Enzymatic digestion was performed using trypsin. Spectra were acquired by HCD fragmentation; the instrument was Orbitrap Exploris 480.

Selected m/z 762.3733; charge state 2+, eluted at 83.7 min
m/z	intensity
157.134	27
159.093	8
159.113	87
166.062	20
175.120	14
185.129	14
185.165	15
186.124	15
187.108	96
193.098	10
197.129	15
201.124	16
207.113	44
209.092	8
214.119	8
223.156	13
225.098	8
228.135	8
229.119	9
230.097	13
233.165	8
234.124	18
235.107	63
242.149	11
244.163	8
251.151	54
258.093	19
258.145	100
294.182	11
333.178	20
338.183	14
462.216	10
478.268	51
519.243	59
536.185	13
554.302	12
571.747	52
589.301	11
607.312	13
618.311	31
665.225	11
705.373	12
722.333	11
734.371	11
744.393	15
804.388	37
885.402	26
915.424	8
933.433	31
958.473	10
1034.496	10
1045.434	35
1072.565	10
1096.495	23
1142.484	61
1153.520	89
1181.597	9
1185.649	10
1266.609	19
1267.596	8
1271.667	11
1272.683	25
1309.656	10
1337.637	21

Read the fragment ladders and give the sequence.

A neutral mass of 1522.732 Da follows from the precursor at m/z 762.3733 with charge 2+.

Take water plus a proton (19.018) as the start and read the y series from the C-terminus:
y? 333.178: +314.160 = a gap, perhaps K + W
y? 462.216: +129.038 = E
y? 519.243: +57.027 = G
y? 618.311: +99.068 = V
y? 804.388: +186.077 = W
y? 933.433: +129.045 = E
y? 1096.495: +163.062 = Y
y? 1153.520: +57.025 = G
y? 1266.609: +113.089 = L/I
y? 1337.637: +71.028 = A
Intact peptide (MH+) less the final y ion: 186.10 = a gap, perhaps S + V

With a proton (1.007) as the starting point, the b ladder from the N-terminus reads:
b2 187.108: +186.101 = a gap, perhaps S + V
b3 258.145: +71.037 = A

Reading, N- to C-terminus: [186.101 Da]ALGYEWVGE[314.160 Da] (unresolved stretches are given as masses). Mass does not tell L from I, so L stands for either.

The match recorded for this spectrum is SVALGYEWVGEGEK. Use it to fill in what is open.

SV accounts for the 186.101 gap (calc. 186.100).
GEK accounts for the 314.160 gap (calc. 314.159).
The peptide's calculated mass is 1522.730 Da.

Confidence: 99%
Annotation: AL-CO internal 157.134, imm W 159.093, a2+ 159.113, AL internal 185.129, b2+ 187.108, ALG internal 242.149, b3+ 258.145, y3+ 333.178, y4+ 462.216, y5+ 519.243, y6+ 618.311, y7+ 804.388, y8-H2O+ 915.424, y8+ 933.433, y9+ 1096.495, y10+ 1153.520, y11+ 1266.609, y12+ 1337.637
Another precursor seems to contribute: YAFPC[Carbamidomethyl]YDEPSFK [z=2] - b2+ 235.107, y2+ 294.182, y4+ 478.268, y5+ 607.312, y6+ 722.333, y7+ 885.402, y8+ 1045.434, y9+ 1142.484